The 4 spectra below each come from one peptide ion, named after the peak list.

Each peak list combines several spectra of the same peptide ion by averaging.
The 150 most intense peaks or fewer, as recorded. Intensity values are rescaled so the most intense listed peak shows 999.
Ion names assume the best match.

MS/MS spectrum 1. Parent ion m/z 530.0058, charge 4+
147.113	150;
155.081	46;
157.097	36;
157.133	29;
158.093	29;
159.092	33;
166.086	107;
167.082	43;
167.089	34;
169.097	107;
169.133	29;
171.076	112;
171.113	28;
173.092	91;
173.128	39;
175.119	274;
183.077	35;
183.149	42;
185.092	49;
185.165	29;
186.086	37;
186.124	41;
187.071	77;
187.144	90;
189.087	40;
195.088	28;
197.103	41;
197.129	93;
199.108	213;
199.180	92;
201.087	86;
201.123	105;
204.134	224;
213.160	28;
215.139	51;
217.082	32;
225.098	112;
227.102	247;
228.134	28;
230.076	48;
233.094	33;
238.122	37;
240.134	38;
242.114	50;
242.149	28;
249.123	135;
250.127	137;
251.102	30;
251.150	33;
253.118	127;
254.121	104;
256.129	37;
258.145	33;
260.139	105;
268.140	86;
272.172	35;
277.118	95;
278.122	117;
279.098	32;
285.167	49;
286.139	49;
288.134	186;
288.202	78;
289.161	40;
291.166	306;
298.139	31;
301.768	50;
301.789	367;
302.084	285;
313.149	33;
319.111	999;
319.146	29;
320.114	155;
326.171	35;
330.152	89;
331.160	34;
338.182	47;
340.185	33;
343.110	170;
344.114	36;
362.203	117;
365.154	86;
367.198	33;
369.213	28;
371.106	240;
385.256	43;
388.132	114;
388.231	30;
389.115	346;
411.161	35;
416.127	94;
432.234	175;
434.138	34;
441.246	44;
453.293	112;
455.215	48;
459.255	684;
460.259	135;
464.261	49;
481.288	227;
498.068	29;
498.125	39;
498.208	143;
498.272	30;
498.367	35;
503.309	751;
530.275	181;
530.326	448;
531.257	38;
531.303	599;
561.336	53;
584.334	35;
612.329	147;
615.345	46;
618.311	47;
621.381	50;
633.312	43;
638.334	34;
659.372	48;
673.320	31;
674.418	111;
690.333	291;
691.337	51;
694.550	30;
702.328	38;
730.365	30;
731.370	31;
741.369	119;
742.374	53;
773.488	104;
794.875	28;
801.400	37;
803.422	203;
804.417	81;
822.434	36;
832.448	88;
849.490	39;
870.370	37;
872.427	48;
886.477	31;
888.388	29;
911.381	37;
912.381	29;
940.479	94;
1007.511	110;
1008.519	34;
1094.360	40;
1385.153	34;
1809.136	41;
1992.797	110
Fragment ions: 175.119 is y1 +R; 289.161 is y2 +N; 388.231 is y3 +V; 260.139 is y4²⁺ +M; 633.312 is y5 +N; 690.333 is y6 +G; 803.422 is y7 +L; 940.479 is y8 +H; 285.167 is b2 +QR; 481.288 is b4 +PV; 612.329 is b5 +M; 741.369 is b6 +E; 158.093 is y1-NH3; 268.140 is b2-NH3; 464.261 is b4-NH3; 453.293 is a4; 584.334 is a5; 691.337 is y6 13C; 742.374 is b6 13C; 804.417 is y7 13C
Possible peptides:
- QRPVMEYDASHLGNMVNR (highly likely, 90%)

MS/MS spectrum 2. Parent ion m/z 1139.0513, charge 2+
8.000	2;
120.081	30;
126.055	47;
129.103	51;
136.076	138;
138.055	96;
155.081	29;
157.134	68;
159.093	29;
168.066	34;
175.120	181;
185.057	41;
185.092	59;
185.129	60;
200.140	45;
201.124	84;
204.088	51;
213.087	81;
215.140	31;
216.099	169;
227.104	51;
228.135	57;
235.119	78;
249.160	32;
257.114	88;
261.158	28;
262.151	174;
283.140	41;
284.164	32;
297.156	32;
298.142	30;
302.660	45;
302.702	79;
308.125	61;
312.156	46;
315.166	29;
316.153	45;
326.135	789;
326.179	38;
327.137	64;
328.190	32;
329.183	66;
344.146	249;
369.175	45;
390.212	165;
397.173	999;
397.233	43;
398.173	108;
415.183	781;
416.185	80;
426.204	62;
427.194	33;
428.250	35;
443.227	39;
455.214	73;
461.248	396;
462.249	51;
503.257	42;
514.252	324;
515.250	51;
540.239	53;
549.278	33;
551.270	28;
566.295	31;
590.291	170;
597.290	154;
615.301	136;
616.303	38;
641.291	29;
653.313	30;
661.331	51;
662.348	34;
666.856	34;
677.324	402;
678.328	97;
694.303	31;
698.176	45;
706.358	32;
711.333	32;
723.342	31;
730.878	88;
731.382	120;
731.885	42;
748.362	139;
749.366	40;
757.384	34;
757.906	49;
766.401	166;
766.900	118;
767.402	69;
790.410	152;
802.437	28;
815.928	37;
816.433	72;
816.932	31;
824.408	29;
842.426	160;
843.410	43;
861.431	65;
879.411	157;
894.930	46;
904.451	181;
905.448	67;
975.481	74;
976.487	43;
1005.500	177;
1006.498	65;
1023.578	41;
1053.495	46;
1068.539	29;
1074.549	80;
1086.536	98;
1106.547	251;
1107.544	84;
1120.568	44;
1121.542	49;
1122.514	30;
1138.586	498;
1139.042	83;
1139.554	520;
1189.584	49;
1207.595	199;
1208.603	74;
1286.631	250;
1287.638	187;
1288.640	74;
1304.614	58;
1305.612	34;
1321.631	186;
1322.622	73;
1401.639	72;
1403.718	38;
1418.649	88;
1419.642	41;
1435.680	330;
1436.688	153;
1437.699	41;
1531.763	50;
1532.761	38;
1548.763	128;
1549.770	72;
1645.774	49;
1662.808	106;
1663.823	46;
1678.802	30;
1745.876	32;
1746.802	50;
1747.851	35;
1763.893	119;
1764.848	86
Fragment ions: 175.120 is y1 +R; 262.151 is y2 +S; 390.212 is y3 +Q; 461.248 is y4 +A; 590.291 is y5 +E; 677.324 is y6 +S; 790.410 is y7 +L; 904.451 is y8 +N; 1005.500 is y9 +T; 1106.547 is y10 +T; 1207.595 is y11 +T; 1321.631 is y12 +N; 1435.680 is y13 +N; 1548.763 is y14 +L; 1662.808 is y15 +N; 257.114 is b2 +(fo)-LD; 344.146 is b3 +S; 415.183 is b4 +A; 514.252 is b5 +V; 615.301 is b6 +T; 842.426 is b8 +NL; 1189.584 is y11-H2O; 1304.614 is y12-NH3; 1418.649 is y13-NH3; 1645.774 is y15-NH3; 326.135 is b3-H2O; 397.173 is b4-H2O; 597.290 is b6-H2O; 711.333 is b7-H2O; 1053.495 is b10-NH3; 316.153 is a3; 1139.042 is parent²⁺; 200.140 is int NL-CO; 201.124 is int VT; 216.099 is int TN; 228.135 is int NL; 297.156 is int VTN-H2O; 315.166 is int VTN; 329.183 is int TNL; 416.185 is int SEAQ; 428.250 is int VTNL; 443.227 is int TNLN; 327.137 is b3-H2O 13C; 398.173 is b4-H2O 13C; 462.249 is y4 13C; 515.250 is b5 13C; 616.303 is b6 13C; 678.328 is y6 13C; 905.448 is y8 13C; 1006.498 is y9 13C; 1107.544 is y10 13C; 1208.603 is y11 13C; 1305.612 is y12-NH3 13C; 1322.622 is y12 13C; 1419.642 is y13-NH3 13C; 1436.688 is y13 13C; 1437.699 is y13 13C2; 1549.770 is y14 13C; 1663.823 is y15 13C
Possible peptides:
- (fo)-LDSAVTNLNNTTTNLSEAQSR (almost certain, 98%)

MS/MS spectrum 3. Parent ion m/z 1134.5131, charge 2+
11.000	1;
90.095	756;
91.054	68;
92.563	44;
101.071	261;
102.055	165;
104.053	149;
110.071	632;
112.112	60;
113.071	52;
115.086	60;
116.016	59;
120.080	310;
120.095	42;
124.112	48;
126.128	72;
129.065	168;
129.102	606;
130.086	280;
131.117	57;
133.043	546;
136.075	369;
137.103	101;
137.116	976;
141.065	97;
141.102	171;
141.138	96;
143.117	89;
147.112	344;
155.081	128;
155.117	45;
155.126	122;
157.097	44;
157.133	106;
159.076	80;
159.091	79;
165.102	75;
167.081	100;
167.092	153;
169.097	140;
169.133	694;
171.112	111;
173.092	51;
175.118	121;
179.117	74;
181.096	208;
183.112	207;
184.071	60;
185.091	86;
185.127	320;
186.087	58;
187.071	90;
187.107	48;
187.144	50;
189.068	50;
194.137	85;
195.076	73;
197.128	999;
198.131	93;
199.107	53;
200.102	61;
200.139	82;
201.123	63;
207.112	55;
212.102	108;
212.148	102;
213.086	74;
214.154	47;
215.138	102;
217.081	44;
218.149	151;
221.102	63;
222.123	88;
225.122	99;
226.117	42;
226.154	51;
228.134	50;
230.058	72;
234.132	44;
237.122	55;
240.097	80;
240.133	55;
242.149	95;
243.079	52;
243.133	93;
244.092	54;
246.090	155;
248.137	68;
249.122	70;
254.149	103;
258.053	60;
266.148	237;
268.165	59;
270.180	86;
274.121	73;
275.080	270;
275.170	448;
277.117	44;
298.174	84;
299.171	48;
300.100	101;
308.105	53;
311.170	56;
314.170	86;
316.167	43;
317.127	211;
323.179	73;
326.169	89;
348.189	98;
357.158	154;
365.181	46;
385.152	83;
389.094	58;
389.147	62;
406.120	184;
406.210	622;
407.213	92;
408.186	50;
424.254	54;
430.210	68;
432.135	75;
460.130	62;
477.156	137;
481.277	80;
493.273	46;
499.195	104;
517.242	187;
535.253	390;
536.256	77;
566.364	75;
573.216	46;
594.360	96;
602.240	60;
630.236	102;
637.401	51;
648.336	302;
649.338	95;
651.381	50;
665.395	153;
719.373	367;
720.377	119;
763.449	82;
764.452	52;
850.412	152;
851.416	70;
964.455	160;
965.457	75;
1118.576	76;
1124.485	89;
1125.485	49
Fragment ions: 147.112 is y1 +K; 218.149 is y2 +A; 275.170 is y3 +G; 406.210 is y4 +M; 535.253 is y5 +E; 648.336 is y6 +I; 719.373 is y7 +A; 850.412 is y8 +M; 964.455 is y9 +N; 1124.485 is y10 +C(cam); 129.102 is y1-H2O; 130.086 is y1-NH3; 200.139 is y2-H2O; 517.242 is y5-H2O; 201.123 is a2; 314.170 is int AIE; 316.167 is int MAI; 317.127 is int NMA; 389.147 is int EMGA; 406.120 is int C(cam)NM; 430.210 is int NMAI; 477.156 is int C(cam)NMA; 102.055 is imm(E); 104.053 is imm(M); 133.043 is imm(C(cam)); 407.213 is y4 13C; 536.256 is y5 13C; 649.338 is y6 13C; 720.377 is y7 13C; 851.416 is y8 13C; 965.457 is y9 13C; 1125.485 is y10 13C
Possible peptides:
- DLSMEGR(+10)MTLC(cam)NMAIEMGAK (almost certain, 99%)

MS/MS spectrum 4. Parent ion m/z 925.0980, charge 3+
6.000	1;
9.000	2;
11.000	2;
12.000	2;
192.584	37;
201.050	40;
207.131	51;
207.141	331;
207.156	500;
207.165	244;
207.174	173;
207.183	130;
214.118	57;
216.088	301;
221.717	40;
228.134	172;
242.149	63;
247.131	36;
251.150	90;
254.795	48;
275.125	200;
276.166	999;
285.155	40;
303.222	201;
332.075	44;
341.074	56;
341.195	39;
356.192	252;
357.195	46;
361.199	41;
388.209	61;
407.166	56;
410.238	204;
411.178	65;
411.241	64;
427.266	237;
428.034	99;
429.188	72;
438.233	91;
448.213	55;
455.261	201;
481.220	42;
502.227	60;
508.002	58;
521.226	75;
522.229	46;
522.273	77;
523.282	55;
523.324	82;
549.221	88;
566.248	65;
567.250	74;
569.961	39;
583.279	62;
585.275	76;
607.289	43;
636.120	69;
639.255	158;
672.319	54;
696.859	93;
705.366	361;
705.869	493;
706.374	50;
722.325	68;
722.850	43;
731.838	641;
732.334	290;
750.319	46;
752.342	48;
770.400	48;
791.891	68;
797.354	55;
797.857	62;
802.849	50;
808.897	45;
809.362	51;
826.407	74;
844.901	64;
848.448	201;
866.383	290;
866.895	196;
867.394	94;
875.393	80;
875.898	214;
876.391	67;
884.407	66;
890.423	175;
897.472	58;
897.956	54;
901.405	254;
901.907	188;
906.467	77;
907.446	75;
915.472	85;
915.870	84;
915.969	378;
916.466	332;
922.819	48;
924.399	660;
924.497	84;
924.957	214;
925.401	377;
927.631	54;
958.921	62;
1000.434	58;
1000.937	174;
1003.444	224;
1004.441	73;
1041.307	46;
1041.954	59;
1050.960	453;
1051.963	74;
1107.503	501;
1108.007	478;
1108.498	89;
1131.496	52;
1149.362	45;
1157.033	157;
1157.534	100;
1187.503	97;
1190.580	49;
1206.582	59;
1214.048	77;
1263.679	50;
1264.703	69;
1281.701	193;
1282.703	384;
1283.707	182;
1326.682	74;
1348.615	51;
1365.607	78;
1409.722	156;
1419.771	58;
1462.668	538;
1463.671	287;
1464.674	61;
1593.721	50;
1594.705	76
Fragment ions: 276.166 is y2 +TR; 448.213 is y4 +GD; 585.275 is y5 +H; 722.325 is y6 +H; 809.362 is y7 +S; 866.383 is y8 +G; 1003.444 is y9 +H; 502.227 is y9²⁺; 1131.496 is y10 +Q; 566.248 is y10²⁺; 1365.607 is y12 +PH; 1462.668 is y13 +P; 731.838 is y13²⁺; 1593.721 is y14 +M; 797.354 is y14²⁺; 901.405 is y16²⁺ +AH; 958.921 is y17²⁺ +D; 242.149 is b3 +AGL; 356.192 is b4 +N; 455.261 is b5 +V; 1000.434 is y18-H2O²⁺; 1000.937 is y18-NH3²⁺; 438.233 is b5-NH3; 427.266 is a5; 285.155 is int GLN; 357.195 is b4 13C; 732.334 is y13²⁺ 13C; 797.857 is y14²⁺ 13C; 867.394 is y8 13C; 901.907 is y16²⁺ 13C; 1004.441 is y9 13C; 1463.671 is y13 13C; 1464.674 is y13 13C2; 1594.705 is y14 13C
Possible peptides:
- AGLNVLM(cam)TDAHMPPHQHGSHHGDTR (almost certain, 98%)

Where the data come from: The sample was taken from Escherichia coli. Note that fragmentation was by HCD.